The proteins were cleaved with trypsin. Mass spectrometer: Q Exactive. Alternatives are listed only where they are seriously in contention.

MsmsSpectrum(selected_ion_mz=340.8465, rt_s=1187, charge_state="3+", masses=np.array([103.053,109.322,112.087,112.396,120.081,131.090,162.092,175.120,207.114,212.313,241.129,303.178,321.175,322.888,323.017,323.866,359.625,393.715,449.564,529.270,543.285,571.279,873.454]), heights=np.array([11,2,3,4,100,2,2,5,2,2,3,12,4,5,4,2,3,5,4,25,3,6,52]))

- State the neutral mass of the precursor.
  1019.518 Da, the result of (m/z minus 1.00728) times 3.

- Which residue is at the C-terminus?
  That is arginine (R).

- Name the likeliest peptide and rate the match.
  FSTRPEQR
Match confidence: firm

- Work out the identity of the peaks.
  R-17 immonium at 112.087; F immonium at 120.081; y1 at 175.120; a2 at 207.114; y2 at 303.178; y6^2+ at 393.715; y4 at 529.270; y7 at 873.454